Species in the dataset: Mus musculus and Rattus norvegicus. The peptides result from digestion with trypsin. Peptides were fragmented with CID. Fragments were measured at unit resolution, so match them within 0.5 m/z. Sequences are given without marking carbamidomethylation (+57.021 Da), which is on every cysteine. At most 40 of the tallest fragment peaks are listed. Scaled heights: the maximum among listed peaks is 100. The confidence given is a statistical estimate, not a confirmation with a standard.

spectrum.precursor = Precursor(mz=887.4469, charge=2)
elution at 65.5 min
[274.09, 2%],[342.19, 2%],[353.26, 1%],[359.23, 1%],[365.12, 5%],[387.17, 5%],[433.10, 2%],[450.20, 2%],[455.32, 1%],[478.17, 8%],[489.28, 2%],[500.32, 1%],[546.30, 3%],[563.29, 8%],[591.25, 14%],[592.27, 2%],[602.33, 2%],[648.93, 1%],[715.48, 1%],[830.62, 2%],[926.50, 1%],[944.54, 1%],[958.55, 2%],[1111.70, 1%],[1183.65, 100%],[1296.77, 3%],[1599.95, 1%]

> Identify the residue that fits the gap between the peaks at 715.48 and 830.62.
Measured gap 115.14 versus residue mass 115.03: a match to serine (S) with formylation.

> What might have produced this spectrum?
GFCLIPQQS(fo)INEAIR [highly likely, 90%]

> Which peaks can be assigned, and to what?
1183.65 = y10, 591.25 = b5, 563.29 = a5, 478.17 = b4, 365.12 = b3, 1296.77 = y11, 830.62 = y7, 602.33 = y5, 359.23 = y3, 944.54 = b8, 715.48 = y6, 926.50 = b8-H2O

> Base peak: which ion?
The m/z 1183.65 peak is y10, meaning the last 10 residues (PQQSINEAIR), charge 1+.